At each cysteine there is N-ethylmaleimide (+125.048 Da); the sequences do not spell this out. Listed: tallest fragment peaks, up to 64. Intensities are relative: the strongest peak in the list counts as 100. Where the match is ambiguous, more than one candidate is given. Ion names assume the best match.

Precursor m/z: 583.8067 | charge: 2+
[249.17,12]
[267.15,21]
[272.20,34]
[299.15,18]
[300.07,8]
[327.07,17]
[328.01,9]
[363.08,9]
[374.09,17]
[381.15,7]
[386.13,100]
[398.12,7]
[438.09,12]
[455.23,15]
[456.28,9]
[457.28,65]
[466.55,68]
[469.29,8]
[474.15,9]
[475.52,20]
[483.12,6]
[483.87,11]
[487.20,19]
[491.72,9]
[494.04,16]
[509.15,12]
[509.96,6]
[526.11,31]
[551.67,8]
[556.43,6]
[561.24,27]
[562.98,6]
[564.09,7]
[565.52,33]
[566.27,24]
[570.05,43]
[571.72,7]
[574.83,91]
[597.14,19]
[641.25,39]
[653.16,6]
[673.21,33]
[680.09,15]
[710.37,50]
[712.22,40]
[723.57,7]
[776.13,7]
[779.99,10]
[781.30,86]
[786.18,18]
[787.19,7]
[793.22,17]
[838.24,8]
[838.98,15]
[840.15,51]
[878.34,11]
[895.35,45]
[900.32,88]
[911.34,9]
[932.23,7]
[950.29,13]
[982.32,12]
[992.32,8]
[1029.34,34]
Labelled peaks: 374.09 y(3) | 487.20 y(4) | 673.21 y(5) | 786.18 y(6) | 900.32 y(7) | 1029.34 y(8) | 267.15 b(2) | 381.15 b(3) | 494.04 b(4) | 680.09 b(5) | 793.22 b(6) | 992.32 b(8) | 363.08 b(3)-H2O | 776.13 b(6)-NH3 | 574.83 precursor-H2O++ | 787.19 y(6) iso1
Top hit: HENLWIAQR [confident]
Molecular formula: C52H79N17O14; Calculated monoisotopic mass: 1165.5992 Da; Matched intensity: 27%; Order taken from the database: A7-Q8

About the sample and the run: Protease: trypsin. MS/MS on Orbitrap Fusion Lumos, fragmentation by CID. Fragment tolerance: 0.5 m/z.